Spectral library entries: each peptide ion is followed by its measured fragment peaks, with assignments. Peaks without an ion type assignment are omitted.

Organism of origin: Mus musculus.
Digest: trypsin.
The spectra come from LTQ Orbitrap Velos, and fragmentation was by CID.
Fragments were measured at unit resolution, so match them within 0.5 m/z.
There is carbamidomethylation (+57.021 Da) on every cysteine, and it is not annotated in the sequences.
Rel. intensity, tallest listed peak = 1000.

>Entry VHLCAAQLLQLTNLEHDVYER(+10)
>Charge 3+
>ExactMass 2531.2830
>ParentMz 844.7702
    m/z (Th)           RA   Annotation
      350.39           56           b3
      576.40           83           y4
      691.55           49           y5
      780.46           45           b7
      893.75           62           b8
      894.72           40      b8 iso1
      957.45           71           y7
      958.54           34      y7 iso1
      976.59           77       y16 2+
      979.39           38       b17 2+
     1006.73           39           b9
     1012.09           89       y17 2+
     1070.70           48           y8
     1092.34          425       y18 2+
     1148.82         1000       y19 2+
     1184.69           52           y9
     1285.79           82          y10
     1398.88           42          y11
     1399.84           37     y11 iso1
     1526.78           43          y12
     1639.87           38          y13
Confidence: very strong, 99%

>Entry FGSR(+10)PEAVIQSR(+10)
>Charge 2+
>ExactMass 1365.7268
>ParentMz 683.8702
    m/z (Th)           RA   Annotation
      382.38           52       y3-H2O
      440.29           83       b4-H2O
      458.31          198           b4
      459.34           46      b4 iso1
      513.31           94           y4
      612.43           96           y5
      738.60          100       b7-NH3
      755.53           88           b7
      812.57           60           y7
      836.67           40       b8-H2O
      854.57          308           b8
      855.59           92      b8 iso1
      891.57           91       y8-H2O
      909.64         1000           y8
      910.63          375      y8 iso1
      939.61          102           a9
      967.71          216           b9
      968.61           96      b9 iso1
     1095.70          117          b10
     1096.76           66     b10 iso1
     1154.76           45          a11
     1164.71           42      b11-H2O
     1182.58           50          b11
Confidence: very strong, 99%